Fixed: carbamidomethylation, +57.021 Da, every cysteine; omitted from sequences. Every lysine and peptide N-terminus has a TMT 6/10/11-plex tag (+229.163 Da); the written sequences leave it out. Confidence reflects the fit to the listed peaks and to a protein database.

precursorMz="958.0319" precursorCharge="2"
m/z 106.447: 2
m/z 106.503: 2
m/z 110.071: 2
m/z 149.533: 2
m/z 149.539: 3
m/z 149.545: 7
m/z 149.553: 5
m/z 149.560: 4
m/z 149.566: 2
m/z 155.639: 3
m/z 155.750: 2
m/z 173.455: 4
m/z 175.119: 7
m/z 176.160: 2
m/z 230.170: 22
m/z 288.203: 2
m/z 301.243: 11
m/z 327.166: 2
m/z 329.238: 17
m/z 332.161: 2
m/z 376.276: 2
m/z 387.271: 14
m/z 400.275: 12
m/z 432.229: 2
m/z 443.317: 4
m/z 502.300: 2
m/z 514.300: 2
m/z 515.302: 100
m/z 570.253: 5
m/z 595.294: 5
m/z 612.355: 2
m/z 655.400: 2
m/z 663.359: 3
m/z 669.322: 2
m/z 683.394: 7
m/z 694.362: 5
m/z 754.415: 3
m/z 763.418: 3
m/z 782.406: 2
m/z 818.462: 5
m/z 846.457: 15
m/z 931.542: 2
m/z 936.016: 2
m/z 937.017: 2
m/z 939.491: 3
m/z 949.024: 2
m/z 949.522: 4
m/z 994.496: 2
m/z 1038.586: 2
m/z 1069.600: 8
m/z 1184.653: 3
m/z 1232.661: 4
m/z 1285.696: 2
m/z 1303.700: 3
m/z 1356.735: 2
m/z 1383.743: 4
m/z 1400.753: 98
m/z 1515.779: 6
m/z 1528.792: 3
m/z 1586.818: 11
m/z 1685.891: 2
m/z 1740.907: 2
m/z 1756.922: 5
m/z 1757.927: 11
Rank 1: VADPAYLPTQQDVLR (0.99)
Modifications: only the fixed ones
Precursor mass error: +4.1 ppm
Share of listed intensity explained: 77%
Bond coverage: 11 of 14
Measured neutral mass: 1914.049 Da
Fragment matches:
- y1, 175.119
- y2, 288.203
- y3, 387.271
- y4, 502.300
- y9, 1069.600
- y10, 1232.661
- y11, 1303.700
- y12, 1400.753
- y13, 1515.779
- y14, 1586.818
- b1, 329.238
- b2, 400.275
- b3, 515.302
- b4, 612.355
- b5, 683.394
- b6, 846.457
- b10, 1285.696
- b12, 1528.792
- y8-NH3, 939.491
- b8-H2O, 1038.586
- a1, 301.243
- a5, 655.400
- a6, 818.462
- prec-H2O++, 949.024
- prec-NH3++, 949.522
- internal-PTQ, 327.166
- internal-PAY, 332.161
- internal-PTQQD, 570.253
- internal-PTQQDV, 669.322
- intact tag, 230.170

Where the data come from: Sample from Homo sapiens. The sample: material: sperm from semen; clinical group: normal. Peptides were produced with trypsin as the protease. Precursors were fragmented using HCD; instrument: Orbitrap Fusion.